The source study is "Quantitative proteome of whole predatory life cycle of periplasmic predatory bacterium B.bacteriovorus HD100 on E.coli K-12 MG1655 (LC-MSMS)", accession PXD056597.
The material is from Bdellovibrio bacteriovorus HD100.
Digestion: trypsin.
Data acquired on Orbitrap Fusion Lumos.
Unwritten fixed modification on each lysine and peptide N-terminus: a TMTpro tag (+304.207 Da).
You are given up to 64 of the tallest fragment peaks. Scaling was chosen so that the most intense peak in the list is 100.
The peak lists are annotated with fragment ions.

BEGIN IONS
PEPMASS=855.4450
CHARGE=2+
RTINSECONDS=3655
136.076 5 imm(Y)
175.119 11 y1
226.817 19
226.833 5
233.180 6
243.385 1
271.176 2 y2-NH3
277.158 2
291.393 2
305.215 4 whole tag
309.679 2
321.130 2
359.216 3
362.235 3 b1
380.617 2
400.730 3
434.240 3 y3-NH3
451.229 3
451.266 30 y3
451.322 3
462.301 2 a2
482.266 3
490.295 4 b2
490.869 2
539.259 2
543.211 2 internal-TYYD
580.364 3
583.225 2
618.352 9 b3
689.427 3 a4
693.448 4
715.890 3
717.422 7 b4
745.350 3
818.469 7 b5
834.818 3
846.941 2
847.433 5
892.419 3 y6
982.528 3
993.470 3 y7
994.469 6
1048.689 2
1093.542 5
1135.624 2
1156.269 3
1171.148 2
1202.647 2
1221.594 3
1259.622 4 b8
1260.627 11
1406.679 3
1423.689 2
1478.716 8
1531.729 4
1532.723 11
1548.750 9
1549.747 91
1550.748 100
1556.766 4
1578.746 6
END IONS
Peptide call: GQQVTYYDYIR [99%]
Protein: YARHG domain-containing protein (Bd2480, Q6MKC2); Protein positions: 310-320; Taxon: Bdellovibrio bacteriovorus; Neutral mass: 1708.875 Da; Order taken from the database: Y6-D8, Y9-I10